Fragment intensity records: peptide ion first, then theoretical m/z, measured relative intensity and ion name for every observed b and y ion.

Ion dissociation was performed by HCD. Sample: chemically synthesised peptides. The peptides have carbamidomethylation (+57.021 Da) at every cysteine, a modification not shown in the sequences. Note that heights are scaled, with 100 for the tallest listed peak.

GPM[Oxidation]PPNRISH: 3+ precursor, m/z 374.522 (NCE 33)
155.081 ... 16% "b2"
156.077 ... 59% "y1"
243.109 ... 12% "y2"
302.117 ... 2% "b3"
356.193 ... 4% "y3"
362.198 ... 47% "y6++"
410.725 ... 63% "y7++"
484.243 ... 4% "y8++"
512.294 ... 2% "y4"
626.337 ... 11% "y5"
723.390 ... 100% "y6"
820.442 ... 9% "y7"

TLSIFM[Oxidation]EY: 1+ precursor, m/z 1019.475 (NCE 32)
215.139 ... 52% "b2"
302.171 ... 93% "b3"
311.124 ... 13% "y2"
415.255 ... 17% "b4"
458.159 ... 100% "y3"
562.324 ... 18% "b5"
605.228 ... 52% "y4"
718.312 ... 13% "y5"

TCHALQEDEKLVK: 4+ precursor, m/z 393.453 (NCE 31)
147.113 ... 100% "y1"
180.136 ... 2% "y3++"
200.076 ... 3% "b3++"
235.594 ... 2% "b4++"
244.184 ... 4% "y4++"
246.181 ... 39% "y2"
262.086 ... 2% "b2"
292.136 ... 5% "b5++"
308.705 ... 18% "y5++"
356.166 ... 4% "b6++"
359.265 ... 36% "y3"
366.219 ... 13% "y6++"
367.877 ... 2% "y9+++"
399.145 ... 41% "b3"
430.740 ... 5% "y7++"
437.242 ... 10% "y11+++"
470.182 ... 44% "b4"
487.360 ... 18% "y4"
490.585 ... 17% "y12+++"
494.769 ... 8% "y8++"
551.311 ... 5% "y9++"
583.266 ... 21% "b5"
586.830 ... 4% "y10++"
616.403 ... 14% "y5"
655.359 ... 4% "y11++"
663.311 ... 2% "b11++"
711.324 ... 9% "b6"
731.430 ... 19% "y6"
840.367 ... 2% "b7"
860.472 ... 16% "y7"
955.394 ... 2% "b8"
988.531 ... 2% "y8"
1084.436 ... 2% "b9"

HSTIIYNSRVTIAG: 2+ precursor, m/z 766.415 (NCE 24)
225.098 ... 94% "b2"
326.146 ... 19% "b3"
439.230 ... 45% "b4"
552.314 ... 45% "b5"
636.838 ... 52% "b11++"
693.380 ... 71% "b12++"
703.410 ... 16% "y7"
715.377 ... 19% "b6"
728.899 ... 100% "b13++"
817.453 ... 26% "y8"
829.420 ... 19% "b7"
980.516 ... 74% "y9"
1093.600 ... 68% "y10"
1206.684 ... 26% "y11"
1307.732 ... 84% "y12"
1394.764 ... 29% "y13"

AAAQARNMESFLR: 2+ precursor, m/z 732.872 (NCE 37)
143.081 ... 38% "b2"
175.119 ... 100% "y1"
214.119 ... 14% "b3"
288.203 ... 6% "y2"
342.177 ... 17% "b4"
522.303 ... 47% "y4"
569.315 ... 7% "b6"
651.346 ... 17% "y5"
683.358 ... 7% "b7"
782.387 ... 19% "y6"
896.429 ... 41% "y7"
943.441 ... 33% "b9"
1030.474 ... 32% "b10"
1177.542 ... 27% "b11"
1290.626 ... 14% "b12"

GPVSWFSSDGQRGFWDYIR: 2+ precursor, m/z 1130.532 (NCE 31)
155.081 ... 4% "b2"
175.119 ... 33% "y1"
341.182 ... 2% "b4"
451.266 ... 100% "y3"
649.325 ... 76% "y10++"
674.330 ... 9% "b6"
752.373 ... 2% "y5"
867.405 ... 4% "y14++"
956.462 ... 13% "y7"
963.421 ... 27% "b9"
1003.961 ... 4% "y16++"
1112.564 ... 7% "y8"
1297.644 ... 38% "y10"
1304.602 ... 2% "b12"
1809.798 ... 11% "b16"

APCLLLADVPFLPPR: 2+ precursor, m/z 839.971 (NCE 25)
169.097 ... 4% "b2"
175.119 ... 2% "y1"
272.172 ... 3% "y2"
329.128 ... 15% "b3"
369.224 ... 100% "y3"
442.212 ... 25% "b4"
482.309 ... 4% "y4"
555.296 ... 41% "b5"
668.380 ... 45% "b6"
726.430 ... 71% "y6"
739.417 ... 24% "b7"
755.926 ... 3% "y13++"
804.453 ... 12% "y14++"
825.498 ... 29% "y7"
854.444 ... 18% "b8"
940.525 ... 48% "y8"
953.512 ... 41% "b9"
1011.562 ... 74% "y9"
1124.646 ... 65% "y10"
1197.634 ... 4% "b11"
1237.730 ... 32% "y11"
1310.718 ... 37% "b12"
1350.814 ... 12% "y12"
1510.845 ... 7% "y13"

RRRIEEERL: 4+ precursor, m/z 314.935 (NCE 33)
132.102 ... 27% "y1"
157.108 ... 86% "b2++"
194.803 ... 5% "b4+++"
235.159 ... 38% "b3++"
237.817 ... 70% "b5+++"
280.831 ... 38% "b6+++"
288.203 ... 90% "y2"
291.701 ... 8% "b4++"
313.210 ... 33% "b2"
323.846 ... 38% "b7+++"
356.222 ... 16% "b5++"
417.246 ... 100% "y3"
420.744 ... 19% "b6++"
472.762 ... 21% "y7++"
485.265 ... 90% "b7++"
546.288 ... 67% "y4"
675.331 ... 57% "y5"
788.415 ... 13% "y6"

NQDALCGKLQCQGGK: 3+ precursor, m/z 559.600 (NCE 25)
147.113 ... 2% "y1"
204.134 ... 1% "y2"
243.109 ... 17% "b2"
261.156 ... 1% "y3"
358.136 ... 4% "b3"
429.173 ... 3% "b4"
488.256 ... 13% "y9++"
542.257 ... 5% "b5"
549.245 ... 5% "y5"
568.271 ... 40% "y10++"
624.813 ... 25% "y11++"
660.332 ... 33% "y12++"
677.304 ... 4% "y6"
717.845 ... 100% "y13++"
781.874 ... 6% "y14++"
790.388 ... 4% "y7"
975.504 ... 2% "y9"

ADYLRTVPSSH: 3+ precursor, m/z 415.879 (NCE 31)
156.077 ... 100% "y1"
187.071 ... 27% "b2"
214.100 ... 27% "y4++"
243.109 ... 40% "y2"
310.164 ... 1% "b5++"
330.141 ... 25% "y3"
350.135 ... 4% "b3"
392.209 ... 6% "y7++"
427.194 ... 85% "y4"
448.751 ... 17% "y8++"
526.262 ... 3% "y5"
530.283 ... 58% "y9++"
587.796 ... 34% "y10++"
619.320 ... 12% "b5"
627.310 ... 3% "y6"
720.367 ... 27% "b6"
783.411 ... 2% "y7"
819.436 ... 5% "b7"

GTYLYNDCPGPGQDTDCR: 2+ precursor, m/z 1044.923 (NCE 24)
175.119 ... 5% "y1"
322.140 ... 18% "b3"
335.150 ... 20% "y2"
435.224 ... 17% "b4"
450.177 ... 6% "y3"
551.224 ... 11% "y4"
551.733 ... 4% "y10++"
598.287 ... 12% "b5"
631.748 ... 5% "y11++"
666.251 ... 19% "y5"
712.330 ... 4% "b6"
746.283 ... 3% "y13++"
794.310 ... 5% "y6"
827.357 ... 11% "b7"
827.815 ... 9% "y14++"
851.331 ... 3% "y7"
884.357 ... 9% "y15++"
948.384 ... 25% "y8"
965.888 ... 6% "y16++"
987.388 ... 12% "b8"
1005.405 ... 12% "y9"
1084.440 ... 5% "b9"
1102.458 ... 100% "y10"
1141.462 ... 4% "b10"
1262.489 ... 25% "y11"
1377.516 ... 17% "y12"
1423.595 ... 2% "b13"
1491.559 ... 30% "y13"
1538.622 ... 2% "b14"
1654.622 ... 14% "y14"

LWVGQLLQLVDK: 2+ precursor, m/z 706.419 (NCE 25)
147.113 ... 2% "y1"
262.140 ... 14% "y2"
300.171 ... 100% "b2"
361.208 ... 7% "y3"
399.239 ... 17% "b3"
456.261 ... 3% "b4"
474.292 ... 9% "y4"
556.837 ... 9% "y10++"
584.319 ... 4% "b5"
602.351 ... 11% "y5"
649.877 ... 11% "y11++"
697.403 ... 8% "b6"
715.435 ... 17% "y6"
810.487 ... 3% "b7"
828.519 ... 14% "y7"
938.546 ... 3% "b8"
956.578 ... 8% "y8"
1013.599 ... 66% "y9"
1051.630 ... 3% "b9"
1112.667 ... 76% "y10"
1150.698 ... 3% "b10"
1298.747 ... 1% "y11"

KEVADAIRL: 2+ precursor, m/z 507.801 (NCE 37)
258.145 ... 10% "b2"
288.203 ... 6% "y2"
357.213 ... 5% "b3"
401.287 ... 4% "y3"
428.250 ... 1% "b4"
442.253 ... 3% "b8++"
472.324 ... 58% "y4"
543.277 ... 1% "b5"
587.351 ... 24% "y5"
614.314 ... 2% "b6"
658.388 ... 60% "y6"
727.398 ... 1% "b7"
757.457 ... 100% "y7"
886.499 ... 81% "y8"

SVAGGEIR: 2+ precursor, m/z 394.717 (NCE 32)
175.119 ... 14% "y1"
187.108 ... 26% "b2"
258.145 ... 2% "b3"
288.203 ... 8% "y2"
474.267 ... 7% "y4"
531.289 ... 31% "y5"
602.326 ... 100% "y6"